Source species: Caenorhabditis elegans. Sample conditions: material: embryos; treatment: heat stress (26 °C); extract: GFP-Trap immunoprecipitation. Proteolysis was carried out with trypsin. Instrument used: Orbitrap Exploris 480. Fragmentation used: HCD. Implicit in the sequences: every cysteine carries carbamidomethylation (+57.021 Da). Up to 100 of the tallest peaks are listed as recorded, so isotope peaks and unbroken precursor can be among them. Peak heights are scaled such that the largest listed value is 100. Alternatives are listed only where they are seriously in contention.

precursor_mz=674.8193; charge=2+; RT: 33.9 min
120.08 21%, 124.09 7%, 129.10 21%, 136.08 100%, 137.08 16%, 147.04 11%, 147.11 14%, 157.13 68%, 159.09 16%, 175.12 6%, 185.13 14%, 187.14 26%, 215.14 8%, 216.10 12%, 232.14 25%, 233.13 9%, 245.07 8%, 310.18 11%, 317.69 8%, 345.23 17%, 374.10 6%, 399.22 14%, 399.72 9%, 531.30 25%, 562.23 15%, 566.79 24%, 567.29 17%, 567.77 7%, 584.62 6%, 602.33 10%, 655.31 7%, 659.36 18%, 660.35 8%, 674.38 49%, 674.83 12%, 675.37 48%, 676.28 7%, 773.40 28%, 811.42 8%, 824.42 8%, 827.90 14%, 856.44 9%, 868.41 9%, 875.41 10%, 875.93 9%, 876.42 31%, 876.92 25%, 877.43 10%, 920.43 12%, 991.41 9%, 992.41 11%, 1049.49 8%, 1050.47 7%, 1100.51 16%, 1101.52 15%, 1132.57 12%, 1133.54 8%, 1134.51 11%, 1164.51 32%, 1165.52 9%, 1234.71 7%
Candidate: AIDEM[+15.9949]NGAWLGR
ID confidence: high
Other candidates: none
Modified residues: oxidation on M5
Formula: C57H89N17O19S
Calculated mass: 1347.6241 Da
Precursor mass error: -0.1 ppm
Share of listed intensity explained: 32%
Bonds covered: 10 of 11
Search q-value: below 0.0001
Assignments:
* 157.13 = a2
* 1164.51 = y10
* 773.40 = y7
* 531.30 = y4
* 232.14 = y2
* 659.36 = y6
* 345.23 = y3
* 159.09 = imm. W
* 1100.51 = y10-CH4SO
* 1101.52 = y10-CH4SO M+1
* 185.13 = b2
* 920.43 = y8
* 602.33 = y5
* 856.44 = y8-CH4SO
* 1165.52 = y10 M+1
* 1049.49 = y9
* 175.12 = y1